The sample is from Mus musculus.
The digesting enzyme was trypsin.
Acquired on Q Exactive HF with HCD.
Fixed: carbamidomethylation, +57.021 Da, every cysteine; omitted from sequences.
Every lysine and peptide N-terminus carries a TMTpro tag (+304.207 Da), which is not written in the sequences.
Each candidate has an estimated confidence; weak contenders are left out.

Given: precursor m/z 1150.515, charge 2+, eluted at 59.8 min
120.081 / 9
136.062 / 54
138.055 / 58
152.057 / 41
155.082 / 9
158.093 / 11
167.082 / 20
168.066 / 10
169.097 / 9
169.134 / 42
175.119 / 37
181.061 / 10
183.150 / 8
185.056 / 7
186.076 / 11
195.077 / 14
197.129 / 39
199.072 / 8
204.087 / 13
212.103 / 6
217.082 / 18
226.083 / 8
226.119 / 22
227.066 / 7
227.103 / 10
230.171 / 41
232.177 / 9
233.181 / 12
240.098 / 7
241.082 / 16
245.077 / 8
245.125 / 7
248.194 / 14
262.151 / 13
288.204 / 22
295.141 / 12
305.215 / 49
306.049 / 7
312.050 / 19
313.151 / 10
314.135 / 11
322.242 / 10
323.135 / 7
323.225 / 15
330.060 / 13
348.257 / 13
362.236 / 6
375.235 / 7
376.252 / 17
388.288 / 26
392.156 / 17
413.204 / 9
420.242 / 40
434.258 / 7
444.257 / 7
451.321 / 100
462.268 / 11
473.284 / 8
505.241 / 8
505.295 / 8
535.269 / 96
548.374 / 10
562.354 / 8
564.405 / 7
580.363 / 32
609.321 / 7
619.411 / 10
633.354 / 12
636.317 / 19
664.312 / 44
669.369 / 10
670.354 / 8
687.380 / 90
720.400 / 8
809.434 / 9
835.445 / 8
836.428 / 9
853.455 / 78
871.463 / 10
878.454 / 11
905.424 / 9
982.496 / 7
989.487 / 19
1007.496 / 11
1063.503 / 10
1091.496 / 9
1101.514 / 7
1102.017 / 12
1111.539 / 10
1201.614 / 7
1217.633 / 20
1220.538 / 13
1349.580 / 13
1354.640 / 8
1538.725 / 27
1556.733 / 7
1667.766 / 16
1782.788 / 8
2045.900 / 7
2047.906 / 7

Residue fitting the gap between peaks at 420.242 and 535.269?
Gap of 115.027 observed, consistent with residue mass 115.027 for aspartate (D).

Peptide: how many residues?
17 residues in total.

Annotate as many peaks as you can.
158.093: y1-NH3
175.119: y1
245.125: y2-NH3
262.151: y2
295.141: int. PQS-H2O
305.215: cleaved tag
313.151: int. PQS
314.135: int. EPS
375.235: y3
420.242: b1
444.257: y4-H2O
462.268: y4
535.269: b2
636.317: a3
664.312: b3
669.369: y6-H2O
670.354: y6-NH3
687.380: y6
853.455: y8-H3PO4
905.424: b6
982.496: y9-H3PO4
1063.503: a7
1091.496: b7
1101.514: precursor-H3PO4++
1102.017: precursor-H3PO4++ iso1
1111.539: y10-H3PO4
1220.538: b8
1349.580: b9
1354.640: y12-H3PO4
1538.725: y14-H3PO4
1667.766: y15-H3PO4
1782.788: y16-H3PO4

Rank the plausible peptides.
DDEPSGWEEPS(ph)PQSISR, probability 0.90

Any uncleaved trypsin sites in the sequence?
Zero.

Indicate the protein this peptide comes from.
Trinucleotide repeat-containing gene 6B protein (Tnrc6b, Q8BKI2), residues 903 to 919.

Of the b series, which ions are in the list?
b1, b2, b3, b6, b7, b8 and b9.

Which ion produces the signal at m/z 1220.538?
m/z 1220.538, ion b8, the first 8 residues (DDEPSGWE), charge 1+.